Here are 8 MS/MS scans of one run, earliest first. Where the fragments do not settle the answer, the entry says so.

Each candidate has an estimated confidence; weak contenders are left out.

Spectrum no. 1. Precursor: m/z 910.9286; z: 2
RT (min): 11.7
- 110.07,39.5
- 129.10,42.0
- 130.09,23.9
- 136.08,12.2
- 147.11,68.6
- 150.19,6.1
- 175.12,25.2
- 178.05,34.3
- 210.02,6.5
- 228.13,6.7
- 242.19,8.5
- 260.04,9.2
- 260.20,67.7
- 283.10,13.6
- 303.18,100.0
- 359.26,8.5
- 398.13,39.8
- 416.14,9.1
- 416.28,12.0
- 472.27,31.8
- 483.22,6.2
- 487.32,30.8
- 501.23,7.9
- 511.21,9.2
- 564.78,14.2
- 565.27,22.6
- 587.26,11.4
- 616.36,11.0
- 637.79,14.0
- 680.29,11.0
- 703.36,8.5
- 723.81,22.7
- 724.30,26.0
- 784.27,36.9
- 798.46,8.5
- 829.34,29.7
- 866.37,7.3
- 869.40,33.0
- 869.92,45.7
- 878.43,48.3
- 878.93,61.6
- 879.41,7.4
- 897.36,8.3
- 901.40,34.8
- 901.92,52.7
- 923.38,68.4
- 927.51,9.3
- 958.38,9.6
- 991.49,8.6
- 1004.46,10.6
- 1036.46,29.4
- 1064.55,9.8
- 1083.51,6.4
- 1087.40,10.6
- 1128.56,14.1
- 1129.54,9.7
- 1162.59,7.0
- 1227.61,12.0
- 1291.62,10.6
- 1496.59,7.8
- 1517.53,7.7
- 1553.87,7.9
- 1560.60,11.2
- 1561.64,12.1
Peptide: EGNDLYHEM(+15.99)VEAGVIK at M+1 (prob. 99%)
Elemental formula: C78H122N20O28S | Backbone bonds with an ion: 11 of 15
Fragment annotation: 147.11: y1, 260.20: y2, 901.92: parent-NH3 2+, 129.10: y1-H2O, 398.13: b4-H2O, 110.07: imm H, 487.32: y5, 829.34: b7, 130.09: y1-NH3, 564.78: y10 2+, 1128.56: y10, 283.10: b3-H2O, 136.08: imm Y, 416.28: y4, 616.36: y6, 1291.62: y11, 1087.40: b9-H2O, 958.38: b8, 927.51: y9-CH4SO, 511.21: b5-H2O, 416.14: b4, 991.49: y9, 359.26: y3, 798.46: y8-CH4SO, 242.19: y2-H2O, 228.13: int. AGV

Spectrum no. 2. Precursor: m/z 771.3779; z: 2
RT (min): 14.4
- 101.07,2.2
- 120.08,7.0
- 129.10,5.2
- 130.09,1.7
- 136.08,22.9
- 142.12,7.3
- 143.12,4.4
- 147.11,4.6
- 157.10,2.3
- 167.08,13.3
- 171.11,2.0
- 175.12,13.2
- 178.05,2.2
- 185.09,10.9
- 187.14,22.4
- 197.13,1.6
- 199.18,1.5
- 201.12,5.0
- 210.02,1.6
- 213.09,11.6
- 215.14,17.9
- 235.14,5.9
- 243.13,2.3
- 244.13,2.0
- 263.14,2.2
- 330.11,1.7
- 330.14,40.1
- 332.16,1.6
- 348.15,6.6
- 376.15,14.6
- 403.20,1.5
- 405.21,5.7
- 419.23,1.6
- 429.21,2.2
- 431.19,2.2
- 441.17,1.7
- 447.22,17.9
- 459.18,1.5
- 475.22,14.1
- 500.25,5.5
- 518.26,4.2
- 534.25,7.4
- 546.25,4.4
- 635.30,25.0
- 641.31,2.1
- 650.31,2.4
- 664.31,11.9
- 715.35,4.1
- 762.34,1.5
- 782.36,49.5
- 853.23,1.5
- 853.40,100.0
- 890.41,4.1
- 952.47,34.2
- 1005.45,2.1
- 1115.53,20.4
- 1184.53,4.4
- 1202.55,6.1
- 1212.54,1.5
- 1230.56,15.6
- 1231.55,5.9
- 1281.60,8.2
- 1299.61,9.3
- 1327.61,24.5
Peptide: ITPS(+27.99)YVAFTETER (prob. 90%)
Elemental formula: C69H104N16O24 | Backbone bonds with an ion: 10 of 12
Fragment annotation: 853.40: y7, 782.36: y6, 952.47: y8, 635.30: y5, 1327.61: y11, 136.08: imm Y, 187.14: a2, 1115.53: y9, 215.14: b2, 1230.56: y10, 376.15: int. PS(+27.99)Y, 475.22: int. PS(+27.99)YV, 175.12: y1, 664.31: y11 2+, 213.09: int. PS(+27.99), 185.09: int. PS(+27.99)-CO, 534.25: y4, 120.08: imm F, 235.14: int. YV-CO, 405.21: y3, 546.25: int. PS(+27.99)YVA, 143.12: int. VA-CO, 263.14: int. YV, 171.11: int. VA, 197.13: b2-H2O, 419.23: int. VAFT, 1212.54: y10-H2O

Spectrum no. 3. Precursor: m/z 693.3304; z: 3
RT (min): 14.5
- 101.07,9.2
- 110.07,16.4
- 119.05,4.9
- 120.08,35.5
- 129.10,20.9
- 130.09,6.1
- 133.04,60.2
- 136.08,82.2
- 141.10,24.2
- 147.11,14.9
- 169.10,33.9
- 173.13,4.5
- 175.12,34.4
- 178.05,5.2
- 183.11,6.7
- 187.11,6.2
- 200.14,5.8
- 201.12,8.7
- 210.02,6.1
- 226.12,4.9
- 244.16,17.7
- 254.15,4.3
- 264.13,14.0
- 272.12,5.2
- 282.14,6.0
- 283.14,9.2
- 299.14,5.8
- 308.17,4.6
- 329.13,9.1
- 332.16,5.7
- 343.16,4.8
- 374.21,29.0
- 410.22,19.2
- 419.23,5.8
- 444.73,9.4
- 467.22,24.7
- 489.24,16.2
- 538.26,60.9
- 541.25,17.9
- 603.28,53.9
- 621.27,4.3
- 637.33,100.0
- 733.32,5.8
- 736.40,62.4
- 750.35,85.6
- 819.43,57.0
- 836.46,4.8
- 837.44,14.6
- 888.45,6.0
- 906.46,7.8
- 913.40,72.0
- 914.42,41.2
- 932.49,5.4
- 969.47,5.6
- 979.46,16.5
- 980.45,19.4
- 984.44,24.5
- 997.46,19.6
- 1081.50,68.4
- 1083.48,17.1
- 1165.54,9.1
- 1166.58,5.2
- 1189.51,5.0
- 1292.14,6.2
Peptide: TVT(+27.99)HAVVTC(+57.02)PAYFNDAQR (prob. 75%) / (+27.99)-TVTHAVVTC(+57.02)PAYFNDAQR (prob. 10%) / T(+27.99)VTHAVVTC(+57.02)PAYFNDAQR (prob. 5%)
These differ only in where the modification sits.
Fragment annotation (first sequence): 637.33: b6, 750.35: y6, 136.08: imm Y, 1081.50: y9, 736.40: b7, 538.26: b5, 133.04: imm C(cam), 819.43: b8-H2O, 603.28: y5, 120.08: imm F, 175.12: y1, 169.10: int. PA, 374.21: y3, 467.22: b4, 984.44: y8, 141.10: int. PA-CO, 997.46: b9, 980.45: y17-NH3 2+, 410.22: b8-H2O 2+, 541.25: y9 2+, 979.46: b9-H2O, 110.07: imm H, 489.24: y4, 837.44: b8, 101.07: imm Q, 329.13: int. C(+57.02)PA, 201.12: b2, 183.11: b2-H2O, 733.32: y6-NH3, 419.23: b8 2+, 332.16: int. PAY, 308.17: int. HAV, 173.13: a2, 621.27: y10 2+

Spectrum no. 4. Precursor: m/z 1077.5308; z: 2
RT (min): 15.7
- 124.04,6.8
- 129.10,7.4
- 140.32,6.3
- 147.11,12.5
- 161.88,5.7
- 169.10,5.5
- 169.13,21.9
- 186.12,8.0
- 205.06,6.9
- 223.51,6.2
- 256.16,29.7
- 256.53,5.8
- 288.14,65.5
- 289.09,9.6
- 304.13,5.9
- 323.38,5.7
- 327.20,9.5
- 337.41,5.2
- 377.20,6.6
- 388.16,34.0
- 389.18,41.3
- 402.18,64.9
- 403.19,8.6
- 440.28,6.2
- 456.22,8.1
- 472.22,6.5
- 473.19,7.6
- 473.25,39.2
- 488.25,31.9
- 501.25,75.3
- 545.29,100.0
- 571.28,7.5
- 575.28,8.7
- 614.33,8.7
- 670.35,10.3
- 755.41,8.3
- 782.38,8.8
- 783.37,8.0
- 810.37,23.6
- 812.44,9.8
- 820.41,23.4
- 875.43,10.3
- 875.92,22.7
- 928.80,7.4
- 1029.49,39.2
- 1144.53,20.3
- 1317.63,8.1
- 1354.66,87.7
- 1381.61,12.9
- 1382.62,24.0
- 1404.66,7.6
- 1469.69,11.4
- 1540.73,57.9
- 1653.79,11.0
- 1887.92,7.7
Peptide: (+43.01)-IMNVIGEPIDGC(+57.02)GPIPATEK (prob. 70%) / anything else (prob. 30%)
Fragment annotation: 545.29: y5, 1354.66: y13, 501.25: b4, 288.14: b2, 402.18: b3, 1540.73: y15, 1029.49: y10, 473.25: a4, 1382.62: b13-NH3, 1144.53: y11, 1381.61: b13-H2O, 147.11: y1, 1653.79: y16, 812.44: y8, 327.20: int. NVI, 782.38: b7-H2O, 614.33: b5, 755.41: y7, 783.37: b7-NH3, 129.10: a1, 377.20: y3, 169.10: int. PA

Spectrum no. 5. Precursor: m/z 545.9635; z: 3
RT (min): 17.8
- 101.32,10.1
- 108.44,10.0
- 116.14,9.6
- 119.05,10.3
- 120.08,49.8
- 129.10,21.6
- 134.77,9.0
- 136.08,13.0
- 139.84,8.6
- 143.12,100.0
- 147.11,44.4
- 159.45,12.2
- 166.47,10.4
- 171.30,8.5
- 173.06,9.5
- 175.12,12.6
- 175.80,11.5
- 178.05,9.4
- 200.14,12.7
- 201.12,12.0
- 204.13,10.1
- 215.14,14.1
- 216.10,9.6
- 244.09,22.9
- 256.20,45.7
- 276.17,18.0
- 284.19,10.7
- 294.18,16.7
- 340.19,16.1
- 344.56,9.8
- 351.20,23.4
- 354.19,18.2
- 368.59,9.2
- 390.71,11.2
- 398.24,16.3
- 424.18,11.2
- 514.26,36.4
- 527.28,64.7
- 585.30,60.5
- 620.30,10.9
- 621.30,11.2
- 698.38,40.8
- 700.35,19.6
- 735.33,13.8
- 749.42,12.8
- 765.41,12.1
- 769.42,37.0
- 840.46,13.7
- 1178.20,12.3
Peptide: (+57.02)-IINEPTAAALAYGFK (prob. 75%) / anything else (prob. 25%)
Fragment annotation: 143.12: a1, 527.28: b4, 585.30: y5, 120.08: imm F, 256.20: a2, 147.11: y1, 698.38: y6, 769.42: y7, 514.26: y4, 351.20: y3, 244.09: int. NE, 129.10: y1-H2O, 294.18: y2, 398.24: b3, 840.46: y8, 136.08: imm Y, 284.19: b2, 216.10: int. NE-CO

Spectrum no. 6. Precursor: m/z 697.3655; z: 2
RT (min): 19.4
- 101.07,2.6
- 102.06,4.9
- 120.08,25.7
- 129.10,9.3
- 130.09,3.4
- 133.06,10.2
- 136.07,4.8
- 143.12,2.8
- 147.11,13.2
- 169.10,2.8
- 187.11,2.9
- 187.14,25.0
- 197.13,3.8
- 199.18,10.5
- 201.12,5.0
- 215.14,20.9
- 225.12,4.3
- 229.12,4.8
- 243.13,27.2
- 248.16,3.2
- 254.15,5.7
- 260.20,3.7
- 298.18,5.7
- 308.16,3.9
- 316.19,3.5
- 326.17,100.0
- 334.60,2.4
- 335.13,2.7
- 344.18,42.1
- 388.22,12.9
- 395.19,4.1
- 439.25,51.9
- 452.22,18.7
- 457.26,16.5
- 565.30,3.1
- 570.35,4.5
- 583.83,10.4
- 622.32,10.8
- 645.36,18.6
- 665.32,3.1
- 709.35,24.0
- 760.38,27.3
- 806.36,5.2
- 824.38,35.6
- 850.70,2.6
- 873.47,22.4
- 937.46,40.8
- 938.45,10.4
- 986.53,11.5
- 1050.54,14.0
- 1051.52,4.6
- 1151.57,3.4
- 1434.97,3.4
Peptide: (+27.99)-TLTLIDSGIGM(+15.99)TK (prob. 90%)
Elemental formula: C59H104N14O22S | Backbone bonds with an ion: 11 of 12
Fragment annotation: 326.17: b3-H2O, 439.25: b4-H2O, 344.18: b3, 937.46: y9, 824.38: y8, 760.38: y8-CH4SO, 243.13: b2, 709.35: y7, 873.47: y9-CH4SO, 215.14: a2, 452.22: y4, 457.26: b4, 1050.54: y10, 147.11: y1, 388.22: y4-CH4SO, 622.32: y6, 129.10: y1-H2O, 806.36: y8-H2O, 201.12: int. ID-CO, 102.06: a1, 229.12: int. ID, 570.35: b5, 225.12: b2-H2O, 395.19: y3, 316.19: a3, 130.09: y1-NH3, 248.16: y2, 565.30: y5

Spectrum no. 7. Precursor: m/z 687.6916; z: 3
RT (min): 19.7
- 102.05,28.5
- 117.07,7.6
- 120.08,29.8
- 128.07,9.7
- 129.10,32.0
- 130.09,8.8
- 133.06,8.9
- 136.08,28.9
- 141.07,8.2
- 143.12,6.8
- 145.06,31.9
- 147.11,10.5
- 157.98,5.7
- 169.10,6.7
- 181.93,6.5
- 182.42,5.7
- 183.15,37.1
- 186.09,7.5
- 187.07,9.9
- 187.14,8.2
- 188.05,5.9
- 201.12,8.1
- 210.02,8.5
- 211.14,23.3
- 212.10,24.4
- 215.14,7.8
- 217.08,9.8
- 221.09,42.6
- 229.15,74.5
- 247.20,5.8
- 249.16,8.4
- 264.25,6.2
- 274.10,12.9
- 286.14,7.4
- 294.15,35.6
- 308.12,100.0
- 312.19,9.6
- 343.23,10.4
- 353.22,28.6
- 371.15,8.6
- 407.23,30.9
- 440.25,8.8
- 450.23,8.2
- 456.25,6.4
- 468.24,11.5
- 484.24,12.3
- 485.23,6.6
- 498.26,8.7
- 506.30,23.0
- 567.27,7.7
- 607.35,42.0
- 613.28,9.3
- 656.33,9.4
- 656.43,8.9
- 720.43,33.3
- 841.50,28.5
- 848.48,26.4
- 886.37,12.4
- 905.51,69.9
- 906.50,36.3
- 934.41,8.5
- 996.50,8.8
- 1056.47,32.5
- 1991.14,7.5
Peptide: SGEPITADDLGVGGALTVLM(+15.99)K at M+1 (prob. 99%)
Elemental formula: C88H150N22O32S | Backbone bonds with an ion: 15 of 20
Fragment annotation: 905.51: y9, 607.35: y5, 294.15: y2, 720.43: y6, 1056.47: b11, 129.10: y1-H2O, 145.06: b2, 407.23: y3, 102.05: imm E, 848.48: y8, 506.30: y4, 274.10: b3, 886.37: b9, 484.24: b5, 147.11: y1, 343.23: y3-CH4SO, 312.19: int. PIT, 656.33: b7, 613.28: int. PITADD, 656.43: y6-CH4SO, 130.09: y1-NH3, 498.26: int. PITAD, 371.15: b4, 567.27: b6-H2O, 117.07: a2, 186.09: int. GGA, 286.14: int. DLG, 456.25: a5

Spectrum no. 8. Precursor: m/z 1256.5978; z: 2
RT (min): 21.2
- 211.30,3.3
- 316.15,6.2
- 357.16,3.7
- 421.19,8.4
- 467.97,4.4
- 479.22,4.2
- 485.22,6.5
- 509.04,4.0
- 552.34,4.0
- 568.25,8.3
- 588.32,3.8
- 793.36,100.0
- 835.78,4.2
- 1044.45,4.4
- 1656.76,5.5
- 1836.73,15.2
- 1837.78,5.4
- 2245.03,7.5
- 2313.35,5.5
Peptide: VLDSLFPC(+57.02)VQGGTC(+57.02)AIPGAFGC(+57.02)GK at M+1 (prob. 60%) / anything else (prob. 40%)
Fragment annotation: 793.36: y8, 421.19: y4, 568.25: y5, 485.22: int. PC(+57.02)VQ, 316.15: int. LDS, 357.16: int. PC(+57.02)V

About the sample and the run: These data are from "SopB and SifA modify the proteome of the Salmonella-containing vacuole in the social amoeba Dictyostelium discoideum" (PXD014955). Species listed for the study: Dictyostelium discoideum and Salmonella enterica subsp. enterica serovar Typhimurium str. 14028S. Protein cleavage by trypsin. Recorded with HCD fragmentation (instrument: Q Exactive).